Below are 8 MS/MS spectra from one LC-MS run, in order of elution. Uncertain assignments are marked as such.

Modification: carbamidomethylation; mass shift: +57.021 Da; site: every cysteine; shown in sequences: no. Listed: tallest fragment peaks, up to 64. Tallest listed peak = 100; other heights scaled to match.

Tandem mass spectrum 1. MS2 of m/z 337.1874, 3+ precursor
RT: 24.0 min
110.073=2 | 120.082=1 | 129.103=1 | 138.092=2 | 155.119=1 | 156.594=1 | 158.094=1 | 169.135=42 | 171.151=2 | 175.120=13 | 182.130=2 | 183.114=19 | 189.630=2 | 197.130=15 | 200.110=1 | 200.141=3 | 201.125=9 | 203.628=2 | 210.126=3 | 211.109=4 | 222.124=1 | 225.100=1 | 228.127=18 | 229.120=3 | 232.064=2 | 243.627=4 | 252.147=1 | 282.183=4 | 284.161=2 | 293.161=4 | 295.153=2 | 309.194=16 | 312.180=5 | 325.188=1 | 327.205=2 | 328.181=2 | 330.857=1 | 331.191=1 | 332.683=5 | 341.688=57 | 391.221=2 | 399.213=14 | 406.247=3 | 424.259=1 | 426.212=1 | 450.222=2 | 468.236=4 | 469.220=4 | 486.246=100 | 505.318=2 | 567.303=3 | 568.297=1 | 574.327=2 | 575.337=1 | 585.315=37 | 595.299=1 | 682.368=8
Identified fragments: 175.120 (y(1) +R), 312.180 (y(2) +H), 156.594 (y(2) 2+), 399.213 (y(3) +S), 200.110 (y(3) 2+), 486.246 (y(4) +S), 243.627 (y(4) 2+), 585.315 (y(5) +V), 293.161 (y(5) 2+), 682.368 (y(6) +P), 341.688 (y(6) 2+), 228.127 (y(6) 3+), 391.221 (y(7) 2+ +V), 327.205 (b(3) +QVV), 424.259 (b(4) +P), 158.094 (y(1)-NH3), 295.153 (y(2)-NH3), 468.236 (y(4)-H2O), 469.220 (y(4)-NH3), 567.303 (y(5)-H2O), 332.683 (y(6)-H2O 2+), 210.126 (b(2)-H2O), 211.109 (b(2)-NH3), 309.194 (b(3)-H2O), 406.247 (b(4)-H2O), 505.318 (b(5)-H2O), 200.141 (a(2)), 330.857 (parent-H2O 3+), 169.135 (int. VP-CO), 197.130 (int. VP), 225.100 (int. SH), 284.161 (int. PVS), 110.073 (immonium H), 331.191 (parent-H2O 3+ isotope)
Matches:
1) QVVPVSSHR via the M+1 peak - 80%
2) Q(deam)VVPVSSHR - 10%
The 1 Da shift has two readings: isotope or deamidation.
Source protein: Nuclear pore membrane glycoprotein 210 (NUP210, Q8TEM1)

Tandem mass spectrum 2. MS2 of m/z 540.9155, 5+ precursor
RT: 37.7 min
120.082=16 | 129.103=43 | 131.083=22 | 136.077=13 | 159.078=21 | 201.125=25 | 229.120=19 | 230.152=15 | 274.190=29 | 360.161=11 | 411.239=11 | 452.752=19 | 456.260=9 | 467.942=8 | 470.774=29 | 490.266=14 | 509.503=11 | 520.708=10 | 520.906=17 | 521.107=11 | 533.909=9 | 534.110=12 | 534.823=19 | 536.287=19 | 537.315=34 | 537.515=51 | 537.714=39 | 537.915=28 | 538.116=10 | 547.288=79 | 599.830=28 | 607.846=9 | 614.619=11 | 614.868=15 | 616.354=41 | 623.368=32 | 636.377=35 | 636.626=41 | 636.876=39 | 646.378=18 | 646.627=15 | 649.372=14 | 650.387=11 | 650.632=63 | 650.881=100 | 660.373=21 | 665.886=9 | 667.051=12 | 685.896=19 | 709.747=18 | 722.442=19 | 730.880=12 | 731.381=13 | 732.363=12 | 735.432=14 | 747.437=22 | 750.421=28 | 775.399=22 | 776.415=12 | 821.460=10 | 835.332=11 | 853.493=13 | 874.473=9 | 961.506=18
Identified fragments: 274.190 (y(2) +VR), 470.774 (y(8) 2+), 534.823 (y(9) 2+ +K), 616.354 (y(10) 2+ +Y), 411.239 (y(10) 3+), 665.886 (y(11) 2+ +V), 467.942 (y(12) 3+ +A), 667.051 (y(17) 3+), 709.747 (y(18) 3+ +K), 747.437 (y(19) 3+ +L), 520.708 (y(23) 5+), 159.078 (b(2) +TG), 685.896 (b(13) 2+), 735.432 (b(14) 2+ +V), 456.260 (y(4)-H2O), 607.846 (y(10)-NH3 2+), 131.083 (a(2)), 537.315 (parent-H2O 5+), 537.515 (parent-NH3 5+), 136.077 (immonium Y), 520.906 (y(23) 5+ isotope), 521.107 (y(23) 5+ 2nd isotope), 537.714 (parent-NH3 5+ isotope), 537.915 (parent-NH3 5+ 2nd isotope), 538.116 (parent-NH3 5+ 3rd isotope)
Matches:
1) TGSSKLKARIQEAVYKNVRPAEVR - 90%
Formula: C117H202N38O35
Mass error: +8.0 ppm
Source protein: Nuclear pore membrane glycoprotein 210 (NUP210, Q8TEM1)

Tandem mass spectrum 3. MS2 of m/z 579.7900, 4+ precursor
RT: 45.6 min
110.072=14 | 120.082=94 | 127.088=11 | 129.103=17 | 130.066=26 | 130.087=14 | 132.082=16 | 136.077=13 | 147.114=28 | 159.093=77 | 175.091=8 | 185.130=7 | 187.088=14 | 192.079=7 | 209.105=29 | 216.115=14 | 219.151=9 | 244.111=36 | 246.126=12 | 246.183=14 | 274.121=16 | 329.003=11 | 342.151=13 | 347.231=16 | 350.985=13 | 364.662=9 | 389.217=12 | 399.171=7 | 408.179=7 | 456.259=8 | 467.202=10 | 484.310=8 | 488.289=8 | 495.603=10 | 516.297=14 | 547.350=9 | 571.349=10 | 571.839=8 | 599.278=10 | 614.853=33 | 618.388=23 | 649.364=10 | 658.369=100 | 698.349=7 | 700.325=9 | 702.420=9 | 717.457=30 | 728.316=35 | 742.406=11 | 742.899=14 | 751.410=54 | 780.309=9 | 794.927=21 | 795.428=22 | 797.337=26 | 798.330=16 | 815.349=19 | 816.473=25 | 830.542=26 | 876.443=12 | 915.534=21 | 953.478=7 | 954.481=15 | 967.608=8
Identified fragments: 147.114 (y(1) +K), 246.183 (y(2) +V), 347.231 (y(3) +T), 547.350 (y(5) +TV), 618.388 (y(6) +A), 717.457 (y(7) +V), 830.542 (y(8) +L), 967.608 (y(9) +H), 484.310 (y(9) 2+), 614.853 (y(12) 2+ +SSS), 658.369 (y(13) 2+ +S), 751.410 (y(14) 2+ +W), 794.927 (y(15) 2+ +S), 209.105 (b(2) +AH), 467.202 (b(6)), 728.316 (b(8) +NF), 364.662 (b(8) 2+), 815.349 (b(9) +S), 408.179 (b(9) 2+), 129.103 (y(1)-H2O), 130.087 (y(1)-NH3), 649.364 (y(13)-H2O 2+), 742.406 (y(14)-H2O 2+), 742.899 (y(14)-NH3 2+), 797.337 (b(9)-H2O), 798.330 (b(9)-NH3), 399.171 (b(9)-H2O 2+), 700.325 (a(8)), 246.126 (int. SW-CO), 274.121 (int. SW), 110.072 (immonium H), 120.082 (immonium F), 159.093 (immonium W), 795.428 (y(15) 2+ isotope)
Matches:
1) AHGGSGNFSWSSSSHLVATVTVK - 90%
Formula: C101H154N30O33
Mass error: +0.6 ppm
Source protein: Nuclear pore membrane glycoprotein 210 (NUP210, Q8TEM1)

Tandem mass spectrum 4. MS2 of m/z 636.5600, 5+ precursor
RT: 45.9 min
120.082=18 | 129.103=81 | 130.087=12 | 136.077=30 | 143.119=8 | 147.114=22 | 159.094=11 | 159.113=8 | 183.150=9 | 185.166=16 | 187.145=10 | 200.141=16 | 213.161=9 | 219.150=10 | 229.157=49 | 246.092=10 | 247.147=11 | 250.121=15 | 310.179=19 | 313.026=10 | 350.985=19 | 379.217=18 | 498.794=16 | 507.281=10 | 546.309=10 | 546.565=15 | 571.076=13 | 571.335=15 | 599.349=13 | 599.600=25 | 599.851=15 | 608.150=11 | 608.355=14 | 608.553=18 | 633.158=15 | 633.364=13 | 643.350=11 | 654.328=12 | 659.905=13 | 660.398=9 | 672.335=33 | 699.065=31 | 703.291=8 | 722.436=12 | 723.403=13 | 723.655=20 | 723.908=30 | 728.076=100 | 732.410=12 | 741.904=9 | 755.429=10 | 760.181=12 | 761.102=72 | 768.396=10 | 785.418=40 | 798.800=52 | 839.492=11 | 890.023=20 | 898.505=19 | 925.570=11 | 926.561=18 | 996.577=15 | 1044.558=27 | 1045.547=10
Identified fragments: 147.114 (y(1) +K), 310.179 (y(2) +Y), 659.905 (y(11) 2+), 839.492 (y(15) 2+), 890.023 (y(16) 2+ +T), 699.065 (y(19) 3+ +GMK), 728.076 (y(20) 3+ +S), 761.102 (y(21) 3+ +V), 798.800 (y(22) 3+ +L), 608.150 (y(28) 5+), 672.335 (b(7)), 785.418 (b(8) +I), 898.505 (b(9) +L), 129.103 (y(1)-H2O), 130.087 (y(1)-NH3), 654.328 (b(7)-H2O), 768.396 (b(8)-NH3), 633.158 (parent-NH3 5+), 185.166 (int. LV-CO), 200.141 (int. AK), 213.161 (int. LV), 136.077 (immonium Y), 608.355 (y(28) 5+ isotope), 608.553 (y(28) 5+ 2nd isotope), 633.364 (parent-NH3 5+ isotope)
Matches:
1) AAKQGDTILVSGMKTGSSKLKARIQEAVYK - 90%
Formula: C138H240N40O43S
Mass error: +2.9 ppm
Source protein: Nuclear pore membrane glycoprotein 210 (NUP210, Q8TEM1)

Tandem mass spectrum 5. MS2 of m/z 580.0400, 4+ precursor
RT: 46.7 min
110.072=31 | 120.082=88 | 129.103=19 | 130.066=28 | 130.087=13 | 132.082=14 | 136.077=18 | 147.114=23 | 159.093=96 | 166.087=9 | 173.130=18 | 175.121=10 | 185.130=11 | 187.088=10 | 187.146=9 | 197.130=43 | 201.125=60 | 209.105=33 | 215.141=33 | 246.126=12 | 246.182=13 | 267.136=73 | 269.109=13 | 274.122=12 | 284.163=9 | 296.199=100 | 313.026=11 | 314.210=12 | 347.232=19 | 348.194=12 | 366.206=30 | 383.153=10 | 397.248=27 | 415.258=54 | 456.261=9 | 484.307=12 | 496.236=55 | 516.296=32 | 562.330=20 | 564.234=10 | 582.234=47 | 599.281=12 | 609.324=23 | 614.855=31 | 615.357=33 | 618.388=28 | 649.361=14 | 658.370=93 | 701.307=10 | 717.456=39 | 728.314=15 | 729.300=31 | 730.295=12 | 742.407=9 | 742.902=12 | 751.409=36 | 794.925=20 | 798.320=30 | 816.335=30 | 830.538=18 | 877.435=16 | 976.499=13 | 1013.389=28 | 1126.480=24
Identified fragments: 147.114 (y(1) +K), 246.182 (y(2) +V), 347.232 (y(3) +T), 618.388 (y(6) +ATV), 717.456 (y(7) +V), 830.538 (y(8) +L), 484.307 (y(9) 2+ +H), 614.855 (y(12) 2+ +SSS), 658.370 (y(13) 2+ +S), 751.409 (y(14) 2+ +W), 794.925 (y(15) 2+ +S), 209.105 (b(2) +AH), 582.234 (b(7)), 729.300 (b(8) +F), 816.335 (b(9) +S), 129.103 (y(1)-H2O), 130.087 (y(1)-NH3), 215.141 (y(4)-NH3 2+), 562.330 (y(11)-H2O 2+), 649.361 (y(13)-H2O 2+), 742.407 (y(14)-H2O 2+), 742.902 (y(14)-NH3 2+), 798.320 (b(9)-H2O), 701.307 (a(8)), 173.130 (int. TV-CO), 201.125 (int. TV), 246.126 (int. SW-CO), 274.122 (int. SW), 110.072 (immonium H), 120.082 (immonium F), 159.093 (immonium W), 615.357 (y(12) 2+ isotope)
Matches:
1) AHGGSGN(deam)FSWSSSSHLVATVTVK - 99%
Formula: C101H153N29O34
Mass error: +7.5 ppm
Source protein: Nuclear pore membrane glycoprotein 210 (NUP210, Q8TEM1)

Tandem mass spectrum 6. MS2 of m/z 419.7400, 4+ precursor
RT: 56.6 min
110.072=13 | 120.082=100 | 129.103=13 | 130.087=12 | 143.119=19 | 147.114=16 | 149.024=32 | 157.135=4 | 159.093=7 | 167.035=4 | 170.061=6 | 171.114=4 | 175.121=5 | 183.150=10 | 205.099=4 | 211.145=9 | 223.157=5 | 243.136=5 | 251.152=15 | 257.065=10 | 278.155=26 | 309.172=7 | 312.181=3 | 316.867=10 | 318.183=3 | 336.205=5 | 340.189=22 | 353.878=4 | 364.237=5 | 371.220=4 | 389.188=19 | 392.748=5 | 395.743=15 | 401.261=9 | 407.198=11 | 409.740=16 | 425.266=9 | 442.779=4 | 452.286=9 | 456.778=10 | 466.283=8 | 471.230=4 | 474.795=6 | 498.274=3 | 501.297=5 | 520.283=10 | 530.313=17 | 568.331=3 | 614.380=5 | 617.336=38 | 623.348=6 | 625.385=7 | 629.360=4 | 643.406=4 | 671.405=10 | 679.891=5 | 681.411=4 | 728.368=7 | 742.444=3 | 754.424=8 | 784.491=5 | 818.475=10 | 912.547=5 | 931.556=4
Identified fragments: 147.114 (y(1) +K), 278.155 (y(2) +M), 407.198 (y(3) +E), 520.283 (y(4) +L), 617.336 (y(5) +P), 309.172 (y(5) 2+), 498.274 (y(8) 2+ +HLQ), 623.348 (y(10) 2+ +HL), 679.891 (y(11) 2+ +L), 205.099 (b(2) +FG), 318.183 (b(3) +I), 568.331 (b(5) +LH), 681.411 (b(6) +L), 818.475 (b(7) +H), 409.740 (b(7) 2+), 931.556 (b(8) +L), 466.283 (b(8) 2+), 530.313 (b(9) 2+ +Q), 353.878 (b(9) 3+), 129.103 (y(1)-H2O), 130.087 (y(1)-NH3), 389.188 (y(3)-H2O), 728.368 (y(6)-NH3), 143.119 (int. GI-CO), 171.114 (int. GI), 183.150 (int. PL-CO), 211.145 (int. PL), 223.157 (int. LH-CO), 243.136 (int. LE), 251.152 (int. LH), 340.189 (int. PLE), 364.237 (int. ILH), 471.230 (int. PLEM), 501.297 (int. LHLH), 110.072 (immonium H), 120.082 (immonium F)
Matches:
1) FGILHLHLQPLEMK - 90%
Formula: C79H126N20O18S
Mass error: +1.7 ppm
Source protein: Transmembrane protein 131-like (TMEM131L, A2VDJ0)

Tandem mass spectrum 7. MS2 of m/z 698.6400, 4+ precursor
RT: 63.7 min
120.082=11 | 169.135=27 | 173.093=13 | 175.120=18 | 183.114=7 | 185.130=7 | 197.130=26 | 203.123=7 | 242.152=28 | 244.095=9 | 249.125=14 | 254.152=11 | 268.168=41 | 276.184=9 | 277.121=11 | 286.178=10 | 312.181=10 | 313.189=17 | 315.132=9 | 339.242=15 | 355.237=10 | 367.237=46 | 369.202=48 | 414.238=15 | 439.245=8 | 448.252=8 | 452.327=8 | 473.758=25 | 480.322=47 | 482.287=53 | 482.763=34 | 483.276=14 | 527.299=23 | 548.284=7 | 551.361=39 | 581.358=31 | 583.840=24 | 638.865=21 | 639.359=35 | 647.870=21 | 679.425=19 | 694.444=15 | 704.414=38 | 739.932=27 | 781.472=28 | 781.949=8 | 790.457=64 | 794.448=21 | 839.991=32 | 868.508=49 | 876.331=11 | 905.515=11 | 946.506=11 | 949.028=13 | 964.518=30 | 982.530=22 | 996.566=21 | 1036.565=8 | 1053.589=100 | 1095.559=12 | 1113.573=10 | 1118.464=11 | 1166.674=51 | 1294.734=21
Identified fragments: 175.120 (y(1) +R), 312.181 (y(2) +H), 369.202 (y(3) +G), 482.287 (y(4) +L), 581.358 (y(5) +V), 694.444 (y(6) +L), 781.472 (y(7) +S), 868.508 (y(8) +S), 996.566 (y(9) +Q), 1053.589 (y(10) +G), 527.299 (y(10) 2+), 1166.674 (y(11) +L), 583.840 (y(11) 2+), 1294.734 (y(12) +Q), 647.870 (y(12) 2+), 704.414 (y(13) 2+ +L), 739.932 (y(14) 2+ +A), 790.457 (y(15) 2+ +T), 839.991 (y(16) 2+ +V), 905.515 (y(17) 2+ +M), 949.028 (y(18) 2+ +S), 197.130 (b(2) +PV), 268.168 (b(3) +A), 367.237 (b(4) +V), 480.322 (b(5) +L), 551.361 (b(6) +A), 679.425 (b(7) +Q), 794.448 (b(8) +D), 982.530 (b(10) +TS), 1113.573 (b(11) +M), 1036.565 (y(10)-NH3), 638.865 (y(12)-H2O 2+), 639.359 (y(12)-NH3 2+), 781.949 (y(15)-NH3 2+), 964.518 (b(10)-H2O), 1095.559 (b(11)-H2O), 169.135 (a(2)), 339.242 (a(4)), 452.327 (a(5)), 173.093 (int. TA), 185.130 (int. LA), 242.152 (int. LQ), 244.095 (int. QD), 286.178 (int. TAL), 313.189 (int. LAQ), 315.132 (int. AQD), 355.237 (int. LQL), 414.238 (int. TALQ)
Matches:
1) PVAVLAQDTSMVTALQLGQSSLVLGHR - 99%
Formula: C121H207N35O38S
Mass error: +8.8 ppm
Source protein: Nuclear pore membrane glycoprotein 210 (NUP210, Q8TEM1)

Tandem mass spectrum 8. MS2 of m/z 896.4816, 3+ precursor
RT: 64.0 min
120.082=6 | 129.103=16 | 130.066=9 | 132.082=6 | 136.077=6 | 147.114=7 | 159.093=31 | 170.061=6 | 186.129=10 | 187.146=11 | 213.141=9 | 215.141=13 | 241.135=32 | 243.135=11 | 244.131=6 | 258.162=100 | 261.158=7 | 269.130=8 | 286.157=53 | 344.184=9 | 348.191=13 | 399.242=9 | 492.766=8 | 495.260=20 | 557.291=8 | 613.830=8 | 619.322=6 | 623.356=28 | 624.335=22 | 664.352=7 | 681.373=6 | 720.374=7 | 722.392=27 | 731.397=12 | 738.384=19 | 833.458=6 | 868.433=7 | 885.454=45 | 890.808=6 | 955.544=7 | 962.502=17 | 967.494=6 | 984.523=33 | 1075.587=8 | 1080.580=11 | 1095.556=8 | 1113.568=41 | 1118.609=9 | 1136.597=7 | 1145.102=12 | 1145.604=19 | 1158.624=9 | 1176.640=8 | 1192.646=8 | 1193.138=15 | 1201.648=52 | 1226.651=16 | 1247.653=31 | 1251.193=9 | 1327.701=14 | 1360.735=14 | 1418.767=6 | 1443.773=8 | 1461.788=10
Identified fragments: 147.114 (y(1) +K), 261.158 (y(2) +N), 348.191 (y(3) +S), 495.260 (y(4) +F), 623.356 (y(5) +K), 738.384 (y(6) +D), 885.454 (y(7) +F), 984.523 (y(8) +V), 492.766 (y(8) 2+), 1113.568 (y(9) +E), 557.291 (y(9) 2+), 1226.651 (y(10) +I), 613.830 (y(10) 2+), 1327.701 (y(11) +T), 664.352 (y(11) 2+), 1080.580 (y(18) 2+), 1145.102 (y(19) 2+ +E), 1201.648 (y(20) 2+ +L), 286.157 (b(2) +WV), 399.242 (b(3) +L), 955.544 (b(8)), 1118.609 (b(9) +Y), 1247.653 (b(10) +E), 624.335 (b(10) 2+), 1360.735 (b(11) +I), 1461.788 (b(12) +T), 731.397 (b(12) 2+), 129.103 (y(1)-H2O), 244.131 (y(2)-NH3), 720.374 (y(6)-H2O), 868.433 (y(7)-NH3), 967.494 (y(8)-NH3), 1095.556 (y(9)-H2O), 1136.597 (y(19)-NH3 2+), 1192.646 (y(20)-H2O 2+), 1193.138 (y(20)-NH3 2+), 1443.773 (b(12)-H2O), 722.392 (b(12)-H2O 2+), 258.162 (a(2)), 890.808 (parent-NH3 3+), 187.146 (int. IT-CO), 215.141 (int. IT), 243.135 (int. LE), 344.184 (int. LET), 120.082 (immonium F), 136.077 (immonium Y), 159.093 (immonium W), 1145.604 (y(19) 2+ isotope)
Matches:
1) WVLETGRLYEITIEVFDKFSNK - 99%
Formula: C126H191N29O36
Mass error: +8.3 ppm
Source protein: Nuclear pore membrane glycoprotein 210 (NUP210, Q8TEM1)

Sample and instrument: This sample is of Homo sapiens origin. Proteolysis was carried out with trypsin. Which fragmentation method? HCD.